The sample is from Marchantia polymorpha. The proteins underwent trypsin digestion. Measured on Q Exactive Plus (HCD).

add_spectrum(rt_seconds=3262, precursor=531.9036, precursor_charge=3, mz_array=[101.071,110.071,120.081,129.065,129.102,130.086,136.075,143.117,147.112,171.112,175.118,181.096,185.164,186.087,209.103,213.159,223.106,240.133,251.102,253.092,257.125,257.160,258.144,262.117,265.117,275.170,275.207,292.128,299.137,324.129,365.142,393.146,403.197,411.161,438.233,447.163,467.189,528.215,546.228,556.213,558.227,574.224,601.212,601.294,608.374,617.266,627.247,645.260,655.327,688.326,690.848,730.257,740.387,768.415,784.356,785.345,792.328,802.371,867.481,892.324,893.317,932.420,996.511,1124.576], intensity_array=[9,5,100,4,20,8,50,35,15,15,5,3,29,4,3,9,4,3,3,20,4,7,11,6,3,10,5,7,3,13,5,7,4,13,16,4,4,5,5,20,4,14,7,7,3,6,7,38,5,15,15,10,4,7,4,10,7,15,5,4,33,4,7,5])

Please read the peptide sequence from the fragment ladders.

For the precursor at m/z 531.9036 in charge state 3+, the neutral mass is 1592.689 Da.

y ions, from the C-terminus, starting at water plus a proton (19.018):
y1 147.112: +128.094 = K
y2 275.170: +128.058 = Q
y3 438.233: +163.063 = Y
y4 601.294: +163.061 = Y
y5 688.326: +87.032 = S
y6 802.371: +114.045 = N
MH+ exceeds the last y ion by 791.33, corresponding to a gap, left open

The b-ion series, read from the N-terminus, with a start of 1.007 (one proton):
b2 253.092: +252.085 = a gap that fits D + H (order open)
b3 324.129: +71.037 = A
b4 411.161: +87.032 = S
b5 574.224: +163.063 = Y
b6 645.260: +71.036 = A
b7 792.328: +147.068 = F

Together the steps give [252.085 Da]ASYAFNSYYQK, with each open stretch written as its mass.

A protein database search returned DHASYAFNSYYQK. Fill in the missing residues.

DH accounts for the 252.085 gap (calc. 252.086).
Calculated mass 1592.690 Da; observed 1592.689 Da.

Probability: 99%
Peak annotations:
mz,ion
101.071,Imm-Q
110.071,Imm-H
120.081,Imm-F
129.102,y1-H2O
130.086,y1-NH3
136.075,Imm-Y
147.112,y1
209.103,int. HA
223.106,int. SY-CO
251.102,int. SY
253.092,b2
257.160,y2-H2O
258.144,y2-NH3
262.117,int. FN
275.170,y2
292.128,int. YQ
324.129,b3
365.142,int. NSY
393.146,b4-H2O
411.161,b4
438.233,y3
546.228,a5
556.213,b5-H2O
574.224,b5
601.294,y4
617.266,a6
627.247,b6-H2O
645.260,b6
688.326,y5
784.356,y6-H2O
785.345,y6-NH3
792.328,b7
802.371,y6
932.420,y7-NH3